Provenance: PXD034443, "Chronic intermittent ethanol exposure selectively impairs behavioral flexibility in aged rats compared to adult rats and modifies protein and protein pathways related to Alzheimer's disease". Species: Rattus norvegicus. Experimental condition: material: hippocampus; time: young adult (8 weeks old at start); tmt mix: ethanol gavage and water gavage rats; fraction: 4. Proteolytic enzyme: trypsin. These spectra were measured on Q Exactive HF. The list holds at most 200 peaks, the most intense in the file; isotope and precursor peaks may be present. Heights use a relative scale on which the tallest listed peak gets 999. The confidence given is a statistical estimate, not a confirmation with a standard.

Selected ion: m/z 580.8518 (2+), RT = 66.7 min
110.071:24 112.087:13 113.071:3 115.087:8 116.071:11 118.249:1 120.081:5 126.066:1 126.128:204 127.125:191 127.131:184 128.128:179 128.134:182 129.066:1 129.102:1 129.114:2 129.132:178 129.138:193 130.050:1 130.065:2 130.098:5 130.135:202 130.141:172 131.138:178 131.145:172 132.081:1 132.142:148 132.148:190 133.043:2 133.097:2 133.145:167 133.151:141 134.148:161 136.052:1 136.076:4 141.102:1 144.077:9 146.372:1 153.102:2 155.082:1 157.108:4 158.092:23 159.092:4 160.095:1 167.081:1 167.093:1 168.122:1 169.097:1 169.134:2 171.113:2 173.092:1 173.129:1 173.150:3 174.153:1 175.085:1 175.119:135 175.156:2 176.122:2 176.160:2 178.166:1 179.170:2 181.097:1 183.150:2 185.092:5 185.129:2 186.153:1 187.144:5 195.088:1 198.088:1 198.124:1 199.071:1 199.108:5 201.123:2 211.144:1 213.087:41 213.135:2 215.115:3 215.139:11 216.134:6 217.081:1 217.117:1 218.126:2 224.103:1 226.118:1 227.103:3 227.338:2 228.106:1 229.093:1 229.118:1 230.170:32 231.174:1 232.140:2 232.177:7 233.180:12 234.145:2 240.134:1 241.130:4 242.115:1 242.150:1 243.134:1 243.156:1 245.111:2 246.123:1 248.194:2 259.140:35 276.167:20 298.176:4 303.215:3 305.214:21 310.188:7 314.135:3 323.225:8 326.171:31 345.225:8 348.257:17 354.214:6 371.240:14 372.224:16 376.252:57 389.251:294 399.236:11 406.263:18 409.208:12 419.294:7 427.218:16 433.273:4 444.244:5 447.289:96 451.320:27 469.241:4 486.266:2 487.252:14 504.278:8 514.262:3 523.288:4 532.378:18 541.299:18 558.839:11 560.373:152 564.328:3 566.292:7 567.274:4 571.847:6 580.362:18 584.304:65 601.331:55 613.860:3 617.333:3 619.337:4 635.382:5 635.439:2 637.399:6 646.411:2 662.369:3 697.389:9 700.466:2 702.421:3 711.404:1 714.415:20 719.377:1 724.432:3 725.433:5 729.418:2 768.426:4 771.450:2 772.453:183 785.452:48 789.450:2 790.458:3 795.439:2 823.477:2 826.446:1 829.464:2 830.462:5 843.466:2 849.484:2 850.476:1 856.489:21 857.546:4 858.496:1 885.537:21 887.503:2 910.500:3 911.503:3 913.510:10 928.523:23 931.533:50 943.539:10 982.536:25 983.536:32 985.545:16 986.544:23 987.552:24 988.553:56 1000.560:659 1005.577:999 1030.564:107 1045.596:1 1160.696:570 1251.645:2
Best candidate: [TMTpro]-AALPDLTR, almost certain, 99%
Elemental formula: C45[13C]7H90N12[15N]2O15
Theoretical neutral mass: 1159.6886 Da
Intensity explained: 65%
Bonds covered: 7 of 7
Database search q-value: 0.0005
Protein's organism: Rattus norvegicus
Measured neutral mass: 1159.689 Da
Order not shown by the fragments: none
What each peak is:
112.09: immonium R-NH3
126.13: reporter ion
127.13: reporter ion
127.13: reporter ion
128.13: reporter ion
128.13: reporter ion
129.11: immonium R
129.13: reporter ion
129.14: reporter ion
130.14: reporter ion
130.14: reporter ion
131.14: reporter ion
131.15: reporter ion
132.14: reporter ion
132.15: reporter ion
133.15: reporter ion
133.15: reporter ion
134.15: reporter ion
157.11: y1-H2O
158.09: y1-NH3
175.12: y1
176.12: y1 13C
259.14: y2-NH3
276.17: y2
305.21: whole tag
326.17: int LPD
348.26: a1
371.24: y3-H2O
372.22: y3-NH3
376.25: b1
389.25: y3
419.29: a2
427.22: int PDLT
447.29: b2
486.27: y4-H2O
487.25: y4-NH3
504.28: y4
532.38: a3
560.37: b3
571.85: p-H2O^2
584.30: y5-NH3
601.33: y5
697.39: y6-NH3
714.42: y6
768.43: y7-NH3
772.45: b5
785.45: y7
857.55: a6
885.54: b6
1160.70: p